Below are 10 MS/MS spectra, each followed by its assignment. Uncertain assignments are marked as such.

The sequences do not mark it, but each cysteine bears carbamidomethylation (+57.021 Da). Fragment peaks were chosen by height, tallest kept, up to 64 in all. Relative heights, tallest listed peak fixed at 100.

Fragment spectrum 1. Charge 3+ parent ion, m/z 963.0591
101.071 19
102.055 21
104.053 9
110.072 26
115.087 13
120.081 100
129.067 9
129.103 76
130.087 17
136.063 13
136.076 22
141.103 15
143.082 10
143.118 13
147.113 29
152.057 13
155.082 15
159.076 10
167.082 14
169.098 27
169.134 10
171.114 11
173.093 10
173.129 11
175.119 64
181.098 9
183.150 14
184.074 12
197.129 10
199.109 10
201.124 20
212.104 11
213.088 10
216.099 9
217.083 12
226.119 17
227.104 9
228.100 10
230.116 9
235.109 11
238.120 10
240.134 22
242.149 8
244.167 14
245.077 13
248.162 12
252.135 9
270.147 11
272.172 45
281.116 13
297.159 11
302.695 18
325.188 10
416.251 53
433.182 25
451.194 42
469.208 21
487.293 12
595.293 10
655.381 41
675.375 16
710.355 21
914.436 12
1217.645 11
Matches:
- FKGFDFDS[Phospho]DNDEDDSMADVPAAPATK at M+2 - 0.30
- FKGFDFDSDNDEDDS[Phospho]MADVPAAPATK at M+2 - 0.30
Fragment annotation, assuming the first: immonium E at 102.06, immonium M at 104.05, immonium F at 120.08, y(1)-H2O at 129.10, y(1)-NH3 at 130.09, y(1) at 147.11, int PAA at 240.13, y(2) at 248.16, int PAT-H2O at 252.14, int PAT at 270.15, y(4) at 416.25, y(5) at 487.29, b(5) at 595.29, y(7) at 655.38

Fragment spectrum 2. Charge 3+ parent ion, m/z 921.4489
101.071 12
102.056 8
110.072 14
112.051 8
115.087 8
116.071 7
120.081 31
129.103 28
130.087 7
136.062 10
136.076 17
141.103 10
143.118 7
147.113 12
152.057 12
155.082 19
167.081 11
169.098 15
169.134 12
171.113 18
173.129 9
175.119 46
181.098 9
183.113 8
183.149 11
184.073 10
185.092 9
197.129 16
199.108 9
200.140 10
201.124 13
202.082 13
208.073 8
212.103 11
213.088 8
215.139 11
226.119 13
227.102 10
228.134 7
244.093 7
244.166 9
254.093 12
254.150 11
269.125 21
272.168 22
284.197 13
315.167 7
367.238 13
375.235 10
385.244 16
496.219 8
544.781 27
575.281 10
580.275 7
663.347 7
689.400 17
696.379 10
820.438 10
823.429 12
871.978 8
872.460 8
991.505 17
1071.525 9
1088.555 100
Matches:
- LGLTPNTNS[Phospho]PGNISNLPGNMSNLSLR at M+1 - 0.55
- LGLTPNTNSPGNIS[Phospho]NLPGNMSNLSLR at M+1 - 0.25
Fragment annotation, assuming the first: a(2) at 143.12, b(2) at 171.11, y(1) at 175.12, int PGN at 269.13, b(3) at 284.20, int NIS at 315.17, b(4)-H2O at 367.24, y(3) at 375.24, b(4) at 385.24, y(10)^2+ at 544.78, y(6) at 689.40, y(7) at 820.44, y(9) at 991.51, y(10)-NH3 at 1071.53, y(10) at 1088.56

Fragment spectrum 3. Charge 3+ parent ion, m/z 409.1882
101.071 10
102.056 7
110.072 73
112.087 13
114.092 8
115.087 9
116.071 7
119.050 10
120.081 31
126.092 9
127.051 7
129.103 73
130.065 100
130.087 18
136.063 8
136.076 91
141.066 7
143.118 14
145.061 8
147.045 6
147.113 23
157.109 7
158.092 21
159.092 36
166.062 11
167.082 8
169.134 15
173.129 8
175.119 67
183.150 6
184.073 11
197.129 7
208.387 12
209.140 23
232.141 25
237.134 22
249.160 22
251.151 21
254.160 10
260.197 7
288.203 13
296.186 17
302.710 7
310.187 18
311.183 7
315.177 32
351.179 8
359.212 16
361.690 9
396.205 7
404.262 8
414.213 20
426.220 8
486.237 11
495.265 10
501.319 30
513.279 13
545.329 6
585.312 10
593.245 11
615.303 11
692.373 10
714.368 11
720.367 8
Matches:
- YIHVNWT[Phospho]GR - 0.90
Intensity explained: 41%; Bond coverage: 4 of 8
Fragment annotation: immonium H at 110.07, immonium R-NH3 at 112.09, immonium Y at 136.08, y(1)-H2O at 157.11, y(1)-NH3 at 158.09, immonium W at 159.09, y(1) at 175.12, y(2) at 232.14, a(2) at 249.16, y(3)-H3PO4 at 315.18, int HVN at 351.18, b(3)-H2O at 396.21, b(3) at 414.21, y(7)-H3PO4^2+ at 426.22, b(4)-H2O at 495.27, b(4) at 513.28, y(5)-H3PO4 at 615.30, y(6)-H3PO4 at 714.37

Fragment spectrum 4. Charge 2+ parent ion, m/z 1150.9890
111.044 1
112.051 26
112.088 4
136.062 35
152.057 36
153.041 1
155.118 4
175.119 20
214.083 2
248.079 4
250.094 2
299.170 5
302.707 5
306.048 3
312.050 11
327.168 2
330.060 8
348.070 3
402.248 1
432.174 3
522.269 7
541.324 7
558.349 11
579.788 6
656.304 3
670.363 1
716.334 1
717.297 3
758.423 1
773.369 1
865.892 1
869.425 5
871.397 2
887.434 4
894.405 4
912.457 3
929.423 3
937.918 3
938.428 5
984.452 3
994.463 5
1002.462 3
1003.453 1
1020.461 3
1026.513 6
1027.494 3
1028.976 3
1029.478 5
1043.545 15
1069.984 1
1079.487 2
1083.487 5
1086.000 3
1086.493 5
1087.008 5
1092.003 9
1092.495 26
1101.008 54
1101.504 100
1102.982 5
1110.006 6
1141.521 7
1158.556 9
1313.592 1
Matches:
- SGS[Phospho]ISGGQNTGDDNGNAEGGLRR at M+2 - 0.90
- S[Phospho]GSISGGQNTGDDNGNAEGGLRR at M+2 - 0.05
Intensity explained: 54%; Bond coverage: 11 of 22; Source protein: Cell wall biogenesis protein phosphatase Ssd1 (gul-1, Q1K842); Position in protein: 514-536
Fragment annotation, assuming the first: immonium R-NH3 at 112.09, y(1) at 175.12, b(3)-H3PO4 at 214.08, b(4)-H3PO4 at 327.17, y(5)-NH3 at 541.32, y(5) at 558.35, y(11)^2+ at 579.79, b(8)-H3PO4 at 656.30, y(6)-NH3 at 670.36, y(14)^2+ at 716.33, y(7) at 758.42, y(15)^2+ at 773.37, y(17)^2+ at 865.89, b(10)-H3PO4 at 871.40, y(18)^2+ at 894.41, y(9)-NH3 at 912.46, y(19)-NH3^2+ at 929.42, y(19)^2+ at 937.92, y(19)^2+ isotope at 938.43, y(20)^2+ at 994.46, y(10)-NH3 at 1026.51, y(21)-H3PO4^2+ at 1028.98, y(21)-H3PO4^2+ isotope at 1029.48, y(10) at 1043.55, prec-H3PO4^2+ at 1101.01, prec-H3PO4^2+ isotope at 1101.50, y(11)-NH3 at 1141.52, y(11) at 1158.56, y(13)-NH3 at 1313.59

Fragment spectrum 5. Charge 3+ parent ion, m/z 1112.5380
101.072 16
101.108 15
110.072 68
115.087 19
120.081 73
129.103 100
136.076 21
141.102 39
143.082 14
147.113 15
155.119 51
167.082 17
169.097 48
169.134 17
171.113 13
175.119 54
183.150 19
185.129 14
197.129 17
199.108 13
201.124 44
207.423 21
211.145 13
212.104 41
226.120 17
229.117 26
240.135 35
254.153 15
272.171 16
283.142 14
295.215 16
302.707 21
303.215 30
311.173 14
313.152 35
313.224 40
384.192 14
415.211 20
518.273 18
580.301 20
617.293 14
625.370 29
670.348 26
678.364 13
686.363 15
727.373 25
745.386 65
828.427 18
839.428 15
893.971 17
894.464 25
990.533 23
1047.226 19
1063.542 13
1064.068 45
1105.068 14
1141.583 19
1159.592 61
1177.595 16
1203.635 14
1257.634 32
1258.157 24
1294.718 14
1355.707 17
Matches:
- KLAPNTPPSLFQPAPSHIT[Phospho]PPHT[Phospho]PTEDRK at M+1 - 0.75
- KLAPNTPPSLFQPAPS[Phospho]HITPPHT[Phospho]PTEDRK at M+1 - 0.10
Source protein: Trehalose phosphate synthase (NCU00793, Q7SFT8); Position in protein: 38-66
Fragment annotation, assuming the first: immonium Q at 101.07, a(1) at 101.11, immonium H at 110.07, immonium F at 120.08, y(1)-H2O at 129.10, y(1) at 147.11, b(4)-NH3^2+ at 197.13, b(5)-NH3^2+ at 254.15, int APN at 283.14, b(3)-H2O at 295.22, y(2) at 303.22, int PNT at 313.15, b(3) at 313.22, int APNT at 384.19, y(10)-H3PO4^2+ at 580.30, b(6) at 625.37, y(6)-H2O at 727.37, y(6) at 745.39, y(7)-H3PO4 at 828.43, b(19)-H3PO4^2+ at 990.53, y(10)-H3PO4 at 1159.59, b(12) at 1294.72

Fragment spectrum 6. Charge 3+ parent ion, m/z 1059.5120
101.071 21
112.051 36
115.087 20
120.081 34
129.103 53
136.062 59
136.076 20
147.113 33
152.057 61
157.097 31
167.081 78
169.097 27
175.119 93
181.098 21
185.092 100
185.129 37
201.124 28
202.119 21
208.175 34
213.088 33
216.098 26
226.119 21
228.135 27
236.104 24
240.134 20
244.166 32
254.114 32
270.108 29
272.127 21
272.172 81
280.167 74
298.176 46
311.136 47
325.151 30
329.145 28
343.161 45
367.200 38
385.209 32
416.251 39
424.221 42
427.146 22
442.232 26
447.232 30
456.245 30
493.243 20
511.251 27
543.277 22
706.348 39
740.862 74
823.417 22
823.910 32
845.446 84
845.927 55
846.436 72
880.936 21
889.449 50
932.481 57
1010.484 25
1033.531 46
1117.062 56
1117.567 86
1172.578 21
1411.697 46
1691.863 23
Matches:
- GSPSLSTSQPSSAISPLS[Phospho]PSGHTSPSTLSANR at M+1 - 0.90
Intensity explained: 44%; Bond coverage: 8 of 31; Source protein: HTH CENPB-type domain-containing protein (NCU00392, Q7RYR8); Position in protein: 288-319
Fragment annotation: immonium Q at 101.07, y(1) at 175.12, int SPS-H2O at 254.11, int SPS at 272.13, int PSL-H2O at 280.17, int PSL at 298.18, b(4)-H2O at 311.14, b(4) at 329.15, int PSSA at 343.16, int SPSL at 385.21, b(5)-H2O at 424.22, b(5) at 442.23, y(4) at 447.23, int PSSAI at 456.25, b(6)-H2O at 511.25, int PSSAIS at 543.28, y(14)^2+ at 706.35, y(15)-H3PO4^2+ at 740.86, y(8) at 845.45, y(17)-H3PO4^2+ at 845.93, y(17)-H3PO4^2+ isotope at 846.44, y(18)-H3PO4^2+ at 889.45, y(9) at 932.48, y(10) at 1033.53, y(14) at 1411.70

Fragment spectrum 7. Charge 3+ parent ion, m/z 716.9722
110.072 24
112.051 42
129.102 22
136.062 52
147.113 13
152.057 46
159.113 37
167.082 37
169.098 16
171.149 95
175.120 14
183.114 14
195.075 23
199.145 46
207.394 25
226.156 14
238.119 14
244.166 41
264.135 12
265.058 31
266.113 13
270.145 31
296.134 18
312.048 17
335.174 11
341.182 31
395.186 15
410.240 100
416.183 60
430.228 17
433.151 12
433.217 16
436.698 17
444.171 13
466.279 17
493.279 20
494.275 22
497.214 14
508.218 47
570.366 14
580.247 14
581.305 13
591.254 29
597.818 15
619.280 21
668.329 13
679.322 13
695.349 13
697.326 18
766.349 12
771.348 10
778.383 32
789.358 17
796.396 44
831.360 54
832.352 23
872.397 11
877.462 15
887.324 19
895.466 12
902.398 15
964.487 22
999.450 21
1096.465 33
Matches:
- VVTGHSNTVS[Phospho]VTPTT[Phospho]PS[Phospho]PK - 0.55
- VVTGHSNTVSVT[Phospho]PTT[Phospho]PS[Phospho]PK - 0.40
Source protein: Development and carotenogenesis control-1 protein (dcc-1, Q7SFA8); Position in protein: 394-412
Fragment annotation, assuming the first: immonium H at 110.07, y(1)-H2O at 129.10, y(1) at 147.11, a(2) at 171.15, b(2) at 199.15, y(2)-H2O at 226.16, y(2) at 244.17, int PS[Phospho] at 265.06, y(5)-H3PO4^2+ at 296.13, y(7)-H3PO4^2+ at 395.19, y(4)-H3PO4 at 410.24, y(7)^2+ at 444.17, a(5) at 466.28, b(5) at 494.28, y(4) at 508.22, b(6) at 581.31, y(5)-H3PO4 at 591.25, b(7) at 695.35, b(8)-H2O at 778.38, y(7)-H3PO4 at 789.36, b(8) at 796.40, b(9)-H2O at 877.46, b(9) at 895.47, b(10)-H3PO4 at 964.49

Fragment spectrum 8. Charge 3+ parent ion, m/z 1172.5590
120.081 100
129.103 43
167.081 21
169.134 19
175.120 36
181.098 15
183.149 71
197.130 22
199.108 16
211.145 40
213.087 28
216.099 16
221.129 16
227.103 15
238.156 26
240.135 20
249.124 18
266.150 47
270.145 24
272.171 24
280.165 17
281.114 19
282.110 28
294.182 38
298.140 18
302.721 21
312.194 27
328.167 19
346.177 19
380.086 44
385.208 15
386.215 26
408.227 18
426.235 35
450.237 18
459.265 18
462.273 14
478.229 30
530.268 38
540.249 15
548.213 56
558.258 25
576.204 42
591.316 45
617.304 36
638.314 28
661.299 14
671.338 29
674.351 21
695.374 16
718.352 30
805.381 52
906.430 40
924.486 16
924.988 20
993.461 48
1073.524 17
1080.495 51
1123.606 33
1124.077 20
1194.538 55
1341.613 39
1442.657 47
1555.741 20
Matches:
- SSLPIT[Phospho]NPDPTFIPDSPVLTFNSSTSTSGSGGPR at M+2 - 0.25
- SS[Phospho]LPITNPDPTFIPDSPVLTFNSSTSTSGSGGPR at M+2 - 0.25
- SSLPITNPDPTFIPDS[Phospho]PVLTFNSSTSTSGSGGPR at M+2 - 0.20
- S[Phospho]SLPITNPDPTFIPDSPVLTFNSSTSTSGSGGPR at M+2 - 0.15
Source protein: AB hydrolase-1 domain-containing protein (NCU11287, A7UWH6); Position in protein: 22-55
Fragment annotation, assuming the first: immonium F at 120.08, y(1) at 175.12, b(3)-H2O at 270.15, y(2) at 272.17, int PTF-H2O at 328.17, int PTF at 346.18, b(4) at 385.21, y(4) at 386.22, int PTFI at 459.27, y(6) at 530.27, int PDPTF at 558.26, y(7) at 617.30, b(6)-H2O at 661.30, int PDPTFI at 671.34, b(7)-H3PO4 at 695.37, y(8) at 718.35, y(9) at 805.38, y(10) at 906.43, y(11) at 993.46, y(22)-H2O^2+ at 1073.52, y(12) at 1080.50, y(13) at 1194.54, y(14) at 1341.61, y(15) at 1442.66, y(16) at 1555.74

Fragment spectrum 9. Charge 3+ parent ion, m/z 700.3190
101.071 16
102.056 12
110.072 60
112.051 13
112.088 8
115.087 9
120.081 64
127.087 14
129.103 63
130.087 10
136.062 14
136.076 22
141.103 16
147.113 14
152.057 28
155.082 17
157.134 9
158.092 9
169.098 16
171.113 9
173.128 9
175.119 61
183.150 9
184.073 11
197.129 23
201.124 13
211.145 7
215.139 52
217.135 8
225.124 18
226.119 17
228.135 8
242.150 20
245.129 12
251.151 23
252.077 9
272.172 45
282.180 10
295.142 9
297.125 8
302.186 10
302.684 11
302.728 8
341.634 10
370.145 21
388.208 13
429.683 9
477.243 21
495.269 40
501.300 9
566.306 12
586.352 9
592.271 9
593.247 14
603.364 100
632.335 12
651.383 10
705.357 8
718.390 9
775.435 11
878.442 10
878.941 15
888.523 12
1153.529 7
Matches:
- LHHLMLQQDGNM[Oxidation]APGS[Phospho]PR at M+1 - 0.85
Intensity explained: 29%; Bond coverage: 7 of 17; Source protein: Uncharacterized protein (NCU05575, Q7S6Y8); Position in protein: 939-956
Fragment annotation: immonium Q at 101.07, immonium H at 110.07, immonium R-NH3 at 112.09, y(1)-NH3 at 158.09, y(1) at 175.12, int APG at 226.12, b(2) at 251.15, y(2) at 272.17, y(5)^2+ at 297.13, b(3) at 388.21, y(5)-H3PO4 at 495.27, b(4) at 501.30, y(6)-H3PO4 at 566.31, y(5) at 593.25, b(5) at 632.34

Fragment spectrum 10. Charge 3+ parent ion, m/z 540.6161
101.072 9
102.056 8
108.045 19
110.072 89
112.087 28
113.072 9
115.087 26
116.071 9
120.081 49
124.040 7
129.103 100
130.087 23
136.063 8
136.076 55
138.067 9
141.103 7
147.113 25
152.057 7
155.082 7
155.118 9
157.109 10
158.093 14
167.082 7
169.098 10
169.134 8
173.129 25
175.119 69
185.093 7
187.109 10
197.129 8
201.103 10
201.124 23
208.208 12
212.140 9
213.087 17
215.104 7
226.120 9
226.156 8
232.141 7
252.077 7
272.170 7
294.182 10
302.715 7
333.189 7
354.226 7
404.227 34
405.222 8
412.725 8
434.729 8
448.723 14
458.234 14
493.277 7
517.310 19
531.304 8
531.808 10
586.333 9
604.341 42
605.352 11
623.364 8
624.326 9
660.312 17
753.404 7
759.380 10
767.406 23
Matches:
- RKSISS[Phospho]IYSLASAR at M+1 - 0.35
- RKS[Phospho]ISSIYSLASAR at M+1 - 0.30
- RKSIS[Phospho]SIYSLASAR at M+1 - 0.25
Source protein: Inositol hexakisphosphate and diphosphoinositol-pentakisphosphate kinase (NCU07010, V5IPD8); Position in protein: 291-304
Fragment annotation, assuming the first: immonium R-NH3 at 112.09, immonium Y at 136.08, y(1)-H2O at 157.11, y(1)-NH3 at 158.09, y(1) at 175.12, y(3) at 333.19, b(3)-H2O at 354.23, y(4) at 404.23, y(5) at 517.31, y(6)-H2O at 586.33, y(6) at 604.34, y(7) at 767.41

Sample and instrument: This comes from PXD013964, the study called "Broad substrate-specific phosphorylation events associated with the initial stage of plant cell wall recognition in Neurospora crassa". organism=Neurospora crassa. enzyme=trypsin. The data come from Q Exactive.